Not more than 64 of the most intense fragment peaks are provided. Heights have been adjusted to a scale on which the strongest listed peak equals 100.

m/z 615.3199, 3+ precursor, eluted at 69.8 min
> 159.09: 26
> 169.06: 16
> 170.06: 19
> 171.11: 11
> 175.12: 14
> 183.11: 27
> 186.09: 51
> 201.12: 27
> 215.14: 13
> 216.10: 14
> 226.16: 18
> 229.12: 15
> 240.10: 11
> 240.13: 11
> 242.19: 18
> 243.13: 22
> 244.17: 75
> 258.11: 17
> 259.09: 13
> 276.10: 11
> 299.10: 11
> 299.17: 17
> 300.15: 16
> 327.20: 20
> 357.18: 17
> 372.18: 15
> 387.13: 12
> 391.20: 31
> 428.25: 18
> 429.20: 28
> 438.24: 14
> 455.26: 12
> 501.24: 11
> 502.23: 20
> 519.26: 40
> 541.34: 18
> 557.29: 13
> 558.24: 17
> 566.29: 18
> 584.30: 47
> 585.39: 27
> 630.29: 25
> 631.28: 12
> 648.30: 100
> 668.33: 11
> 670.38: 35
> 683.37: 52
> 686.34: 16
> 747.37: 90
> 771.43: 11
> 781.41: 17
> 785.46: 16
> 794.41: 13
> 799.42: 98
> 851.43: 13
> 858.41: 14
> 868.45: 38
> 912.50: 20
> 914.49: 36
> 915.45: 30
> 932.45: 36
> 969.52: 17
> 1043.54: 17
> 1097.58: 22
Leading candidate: LKADLEELGQVEQM[Oxidation]PK (confident)
Elemental formula: C79H134N20O28S
Error: -1.0 ppm
Protein: Translation initiation factor IF-3 (infC, Q1LP79)
Protein positions: 123-138
Taxon: Cupriavidus metallidurans
Neutral mass: 1842.938 Da
Identified fragments: y5+ 648.30, b7+ 799.42, y6+ 747.37, y2+ 244.17, y6-CH4SO+ 683.37, GQ internal 186.09, y5-CH4SO+ 584.30, y4+ 519.26, y8-CH4SO+ 868.45, y8+ 932.45, b6+ 670.38, y3+ 391.20, DL-CO internal 201.12, y5-H2O+ 630.29, LE internal 243.13, b10+ 1097.58, y3-CH4SO+ 327.20, b8+ 912.50, y4-NH3+ 502.23, b4+ 428.25, b5+ 541.34, b2+ 242.19, y2-H2O+ 226.16, b7-H2O+ 781.41, b9+ 969.52, QVE internal 357.18, EQ internal 258.11, LGQ internal 299.17, ADL internal 300.15, LEE internal 372.18, DL internal 229.12, EE internal 259.09, LE-CO internal 215.14, y4-CH4SO+ 455.26, QM[Oxidation] internal 276.10, y4-H2O+ 501.24, LG internal 171.11, a7+ 771.43

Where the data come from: The sample was obtained from Cupriavidus metallidurans CH34. The sample: medium: Tris-buffered mineral salt medium with sodium gluconate. Enzyme used for proteolysis: trypsin. Spectra were recorded on Orbitrap Exploris 480 using HCD fragmentation.